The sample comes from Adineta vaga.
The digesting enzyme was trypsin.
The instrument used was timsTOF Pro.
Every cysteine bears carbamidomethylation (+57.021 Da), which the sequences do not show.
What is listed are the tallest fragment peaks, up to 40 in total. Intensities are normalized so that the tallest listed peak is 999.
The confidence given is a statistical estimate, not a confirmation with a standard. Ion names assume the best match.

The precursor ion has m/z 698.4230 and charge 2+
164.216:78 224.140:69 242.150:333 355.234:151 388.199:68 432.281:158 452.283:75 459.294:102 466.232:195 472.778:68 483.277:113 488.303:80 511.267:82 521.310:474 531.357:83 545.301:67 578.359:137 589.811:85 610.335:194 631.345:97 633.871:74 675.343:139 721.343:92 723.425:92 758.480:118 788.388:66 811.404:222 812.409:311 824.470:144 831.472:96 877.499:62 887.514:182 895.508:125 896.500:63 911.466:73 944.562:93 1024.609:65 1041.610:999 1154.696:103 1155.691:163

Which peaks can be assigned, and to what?
m/z 224.14: b(2)-H2O
m/z 242.15: b(2)
m/z 355.23: b(3)
m/z 432.28: y(4)
m/z 452.28: b(4)
m/z 472.78: y(8) 2+
m/z 511.27: internal-PLYH
m/z 521.31: y(9) 2+
m/z 531.36: y(5)
m/z 610.34: internal-PLYHV
m/z 831.47: y(7)
m/z 944.56: y(8)
m/z 1041.61: y(9)
m/z 1154.70: y(10)

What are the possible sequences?
IQIPLYHVLTAK
How sure: 99%

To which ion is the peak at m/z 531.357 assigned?
The peak at m/z 531.357 belongs to y(5), i.e. the last 5 residues (VLTAK), charge 1+.